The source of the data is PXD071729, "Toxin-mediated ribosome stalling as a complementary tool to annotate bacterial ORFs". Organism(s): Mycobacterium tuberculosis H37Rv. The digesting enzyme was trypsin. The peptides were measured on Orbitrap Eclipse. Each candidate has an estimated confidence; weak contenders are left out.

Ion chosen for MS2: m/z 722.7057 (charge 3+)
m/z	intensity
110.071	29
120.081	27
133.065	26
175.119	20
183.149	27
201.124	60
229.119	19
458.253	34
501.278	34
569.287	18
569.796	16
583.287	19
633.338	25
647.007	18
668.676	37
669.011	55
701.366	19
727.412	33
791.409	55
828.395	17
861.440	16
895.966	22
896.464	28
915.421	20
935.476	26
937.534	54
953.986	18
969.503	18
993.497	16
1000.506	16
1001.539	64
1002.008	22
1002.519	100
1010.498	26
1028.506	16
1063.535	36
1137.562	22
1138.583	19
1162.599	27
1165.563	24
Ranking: {"DLFSEHVSLHPLSAPM[+15.9949]TLR": "99%"}
PTMs: oxidation on M16
Elemental formula: C96H152N26O29S
Calculated mass: 2165.0939 Da
Precursor mass error: +0.6 ppm
Intensity explained: 52%
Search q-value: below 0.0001
Source protein: Probable inactive lipase Rv1592c (Rv1592c, P9WK89)
Protein positions: 375-393
Taxon: Mycobacterium tuberculosis
Matched peaks: 1001.539: y9, 201.124: a2, 791.409: y7, 501.278: y9++, 727.412: y7-CH4SO, 110.071: H immonium, 896.464: y16++ isotope, 120.081: F immonium, 1010.498: b9-H2O, 633.338: y5, 1165.563: b10, 895.966: y16++, 1137.562: a10, 915.421: b8, 175.119: y1, 583.287: b10++, 229.119: b2, 969.503: y17++, 828.395: b7, 1000.506: a9, 569.796: y10++, 1028.506: b9